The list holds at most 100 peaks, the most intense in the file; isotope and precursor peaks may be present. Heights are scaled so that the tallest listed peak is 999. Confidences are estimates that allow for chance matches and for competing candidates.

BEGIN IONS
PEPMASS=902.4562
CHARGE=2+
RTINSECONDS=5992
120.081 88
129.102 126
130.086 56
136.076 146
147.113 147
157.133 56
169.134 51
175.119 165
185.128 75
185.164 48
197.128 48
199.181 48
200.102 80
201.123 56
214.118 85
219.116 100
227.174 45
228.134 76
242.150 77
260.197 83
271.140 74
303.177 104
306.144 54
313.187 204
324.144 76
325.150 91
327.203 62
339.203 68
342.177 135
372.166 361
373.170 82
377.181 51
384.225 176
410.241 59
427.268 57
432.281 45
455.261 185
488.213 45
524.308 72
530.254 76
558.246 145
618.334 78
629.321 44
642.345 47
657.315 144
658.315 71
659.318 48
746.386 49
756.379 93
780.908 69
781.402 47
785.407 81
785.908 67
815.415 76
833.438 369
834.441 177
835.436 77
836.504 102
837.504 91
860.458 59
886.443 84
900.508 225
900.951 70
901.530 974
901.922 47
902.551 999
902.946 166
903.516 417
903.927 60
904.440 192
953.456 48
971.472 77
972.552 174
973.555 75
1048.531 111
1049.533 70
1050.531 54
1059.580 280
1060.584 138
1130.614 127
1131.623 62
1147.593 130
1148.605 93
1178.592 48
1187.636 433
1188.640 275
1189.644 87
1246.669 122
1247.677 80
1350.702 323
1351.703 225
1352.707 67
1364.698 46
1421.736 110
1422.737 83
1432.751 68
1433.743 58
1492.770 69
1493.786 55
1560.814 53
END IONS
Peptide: YAHWVVSQPPDTYLK (confidence 99%)
Elemental formula: C86H122N20O23; Precursor mass error: -0.7 ppm; Explained intensity: 26%; Backbone bonds with an ion: 9 of 14; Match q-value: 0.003; Organism: Homo sapiens; Residues the ladder does not order: Y1-A2, S7-Q8, P9-D11, T12-Y13
Fragment annotation: y1-H2O (129.102) | y1-NH3 (130.086) | Y immonium (136.076) | y1 (147.113) | y2 (260.197) | b3 (372.166) | b3 13C (373.170) | y4 (524.308) | a4 (530.254) | b4 (558.246) | a5 (629.321) | b5 (657.315) | b5 13C (658.315) | b5 13C2 (659.318) | b6 (756.379) | y13(2+) (785.407) | y13(2+) 13C (785.908) | y7 (833.438) | y7 13C (834.441) | b8-H2O (953.456) | b8 (971.472) | y9 (1048.531) | y9 13C (1049.533) | y9 13C2 (1050.531) | y10 (1147.593) | y10 13C (1148.605) | y11 (1246.669) | y11 13C (1247.677) | y12 (1432.751) | y12 13C (1433.743)

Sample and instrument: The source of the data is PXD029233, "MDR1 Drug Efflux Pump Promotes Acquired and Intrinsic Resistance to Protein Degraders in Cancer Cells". Sampled organism(s): Homo sapiens. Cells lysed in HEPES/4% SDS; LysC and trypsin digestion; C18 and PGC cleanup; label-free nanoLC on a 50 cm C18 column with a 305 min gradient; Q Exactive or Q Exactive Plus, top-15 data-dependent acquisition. Sample conditions: strain: SUM159; material: cancer cells; resistance: MZ1-resistant; extract: total proteome. The sample was digested using trypsin. The data were collected using HCD fragmentation.